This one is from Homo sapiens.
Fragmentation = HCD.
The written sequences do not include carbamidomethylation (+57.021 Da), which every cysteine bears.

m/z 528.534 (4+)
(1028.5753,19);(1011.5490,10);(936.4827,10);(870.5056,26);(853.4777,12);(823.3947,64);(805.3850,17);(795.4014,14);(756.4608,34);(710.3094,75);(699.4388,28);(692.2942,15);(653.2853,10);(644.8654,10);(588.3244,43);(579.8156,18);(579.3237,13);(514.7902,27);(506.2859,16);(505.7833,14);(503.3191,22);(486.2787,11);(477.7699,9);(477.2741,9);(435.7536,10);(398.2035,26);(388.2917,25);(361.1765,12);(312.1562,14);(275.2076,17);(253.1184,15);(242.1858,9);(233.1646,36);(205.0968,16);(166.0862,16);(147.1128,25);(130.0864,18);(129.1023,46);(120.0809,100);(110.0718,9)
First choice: LSHGEEGIIFGTNGPVDLKK
Probability: 99%
Mods: none; Backbone bonds with an ion: 13 of 19; Protein's organism: Homo sapiens; Order not fixed by the main ion series: L1-E6, P15-V16
Peak identities: 110.0718: immonium H, 120.0809: immonium F, 129.1023: y1-H2O, 130.0864: y1-NH3, 147.1128: y1, 205.0968: internal FG, 242.1858: internal LK, 275.2076: y2, 312.1562: internal PVD, 388.2917: y3, 435.7536: y8²⁺, 477.2741: y9-H2O²⁺, 477.7699: y9-NH3²⁺, 486.2787: y9²⁺, 503.3191: y4, 505.7833: y10-H2O²⁺, 506.2859: y10-H2O²⁺ M+1, 514.7902: y10²⁺, 579.3237: y11-H2O²⁺, 579.8156: y11-NH3²⁺, 588.3244: y11²⁺, 644.8654: y12²⁺, 653.2853: b6, 692.2942: b7-H2O, 699.4388: y6, 710.3094: b7, 756.4608: y7, 795.4014: a8, 805.3850: b8-H2O, 823.3947: b8, 853.4777: y8-NH3, 870.5056: y8, 936.4827: b9, 1011.5490: y10-NH3, 1028.5753: y10